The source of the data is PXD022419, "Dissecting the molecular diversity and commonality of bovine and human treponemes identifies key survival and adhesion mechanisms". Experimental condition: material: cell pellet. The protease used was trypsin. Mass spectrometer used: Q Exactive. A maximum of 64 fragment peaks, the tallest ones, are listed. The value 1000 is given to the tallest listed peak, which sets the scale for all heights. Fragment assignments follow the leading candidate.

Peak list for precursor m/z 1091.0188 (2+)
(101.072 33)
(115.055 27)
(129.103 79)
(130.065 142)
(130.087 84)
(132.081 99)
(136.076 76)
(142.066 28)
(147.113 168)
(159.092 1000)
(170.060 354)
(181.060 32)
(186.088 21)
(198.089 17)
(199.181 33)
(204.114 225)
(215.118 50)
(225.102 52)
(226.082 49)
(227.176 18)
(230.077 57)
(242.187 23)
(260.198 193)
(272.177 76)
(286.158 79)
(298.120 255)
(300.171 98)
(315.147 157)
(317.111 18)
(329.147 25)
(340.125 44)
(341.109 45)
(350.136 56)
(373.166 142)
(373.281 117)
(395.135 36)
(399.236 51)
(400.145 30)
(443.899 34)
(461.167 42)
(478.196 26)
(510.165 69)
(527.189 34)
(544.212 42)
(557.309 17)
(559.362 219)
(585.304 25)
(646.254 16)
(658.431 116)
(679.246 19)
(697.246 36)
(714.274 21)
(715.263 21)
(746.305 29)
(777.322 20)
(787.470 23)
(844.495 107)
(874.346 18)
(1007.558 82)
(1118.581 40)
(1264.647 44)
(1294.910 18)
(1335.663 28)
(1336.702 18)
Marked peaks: y1 = 147.113 | y2 = 260.198 | y3 = 373.281 | y4 = 559.362 | y5 = 658.431 | y6 = 787.470 | y7 = 844.495 | y8 = 1007.558 | b2 = 315.147 | b4 = 544.212 | y1-H2O = 129.103 | y1-NH3 = 130.087 | y2-H2O = 242.187 | y9-NH3 = 1118.581 | b2-NH3 = 298.120 | b4-NH3 = 527.189 | internal NA = 186.088 | internal LI-CO = 199.181 | internal LI = 227.176 | internal ND = 230.077 | internal WL-CO = 272.177 | internal VW = 286.158 | internal WL = 300.171 | internal NDS = 317.111 | internal AEQ = 329.147 | internal YGE = 350.136 | internal EQYG = 478.196 | Imm-Q = 101.072 | Imm-Y = 136.076 | Imm-W = 159.092
Ranking:
- WQNDSTNAEQYGEVWLIK	almost certain, 99%
Chemical formula: C98H141N25O32
Monoisotopic mass: 2180.0174 Da
Error: +2.6 ppm
Share of listed intensity explained: 64%
Cleavages seen: 10 of 17
Measured neutral mass: 2180.023 Da
Order taken from the database: W1-Q2, N3-D4, S5-Q10